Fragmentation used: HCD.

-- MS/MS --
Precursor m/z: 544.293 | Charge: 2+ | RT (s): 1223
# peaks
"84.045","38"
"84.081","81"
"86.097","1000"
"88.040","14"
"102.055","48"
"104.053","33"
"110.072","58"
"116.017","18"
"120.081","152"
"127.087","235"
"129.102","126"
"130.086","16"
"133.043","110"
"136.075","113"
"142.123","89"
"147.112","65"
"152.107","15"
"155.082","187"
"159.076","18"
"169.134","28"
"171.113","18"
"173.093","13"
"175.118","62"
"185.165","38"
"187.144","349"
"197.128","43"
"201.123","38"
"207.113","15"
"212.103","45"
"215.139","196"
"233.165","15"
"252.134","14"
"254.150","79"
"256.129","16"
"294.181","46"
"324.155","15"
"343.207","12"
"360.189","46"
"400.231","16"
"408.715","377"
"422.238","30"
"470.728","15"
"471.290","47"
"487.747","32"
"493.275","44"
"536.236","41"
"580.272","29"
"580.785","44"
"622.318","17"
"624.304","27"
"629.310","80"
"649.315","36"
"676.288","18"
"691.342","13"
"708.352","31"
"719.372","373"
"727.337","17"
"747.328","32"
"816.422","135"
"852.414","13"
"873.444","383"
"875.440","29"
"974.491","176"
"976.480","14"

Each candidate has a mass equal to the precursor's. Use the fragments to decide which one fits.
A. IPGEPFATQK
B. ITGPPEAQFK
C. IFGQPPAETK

Option B, ITGPPEAQFK. Counting the matched b and y ions gives 3 for A, 13 for B and 3 for C.

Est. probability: 99%
Ions assigned:
Imm-L/I: 86.097
y8: 873.444
y7^2+: 408.715
y6: 719.372
a2: 187.144
GP-28 internal: 127.087
b2: 215.139
GP internal: 155.082
y9: 974.491
Imm-F: 120.081
y7: 816.422
y1-18: 129.102
Imm-K-17: 84.081
b3-18: 254.150
y1: 147.112
Imm-E: 102.055
y6^2+: 360.189
y2: 294.181
y4: 493.275
b2-18: 197.128
Imm-E-18: 84.045
y9^2+: 487.747
y3: 422.238
TG internal: 159.076
y5: 622.318
TGP internal: 256.129
y1-17: 130.086
PPE internal: 324.155
GPP internal: 252.134